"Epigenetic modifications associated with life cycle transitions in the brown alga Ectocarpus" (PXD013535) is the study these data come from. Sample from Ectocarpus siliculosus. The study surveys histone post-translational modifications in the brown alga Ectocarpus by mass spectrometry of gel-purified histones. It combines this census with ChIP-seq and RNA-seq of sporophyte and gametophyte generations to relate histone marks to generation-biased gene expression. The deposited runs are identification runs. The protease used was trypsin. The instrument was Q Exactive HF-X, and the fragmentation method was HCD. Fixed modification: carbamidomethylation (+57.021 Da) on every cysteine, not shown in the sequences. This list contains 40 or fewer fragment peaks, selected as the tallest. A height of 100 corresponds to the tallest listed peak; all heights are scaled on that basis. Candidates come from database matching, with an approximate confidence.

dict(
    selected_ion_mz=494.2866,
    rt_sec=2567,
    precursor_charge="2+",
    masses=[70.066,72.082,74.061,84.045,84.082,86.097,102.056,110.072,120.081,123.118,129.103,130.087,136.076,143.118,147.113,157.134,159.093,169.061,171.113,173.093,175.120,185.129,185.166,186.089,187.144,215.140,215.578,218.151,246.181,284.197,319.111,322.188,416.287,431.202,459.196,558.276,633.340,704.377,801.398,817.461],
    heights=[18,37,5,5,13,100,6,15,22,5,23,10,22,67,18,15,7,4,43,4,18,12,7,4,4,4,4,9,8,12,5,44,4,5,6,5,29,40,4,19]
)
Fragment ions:
147.113,y1
246.181,y2
416.287,y4
633.340,y6
704.377,y7
817.461,y8
171.113,b2
284.197,b3
129.103,y1-H2O
130.087,y1-NH3
143.118,a2
157.134,int. IA-CO
185.129,int. IA
72.082,imm(V)
84.082,imm(K-NH3)
86.097,imm(L/I)
Match: AVIAGCGLVK (prob. 0.99)
Calculated mass: 986.5583 Da
Precursor error: +0.4 ppm
Matched intensity: 66%
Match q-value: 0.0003
Protein: peptidylprolyl isomerase (Esi_0065_0096, D7G5J3)
Species: Ectocarpus siliculosus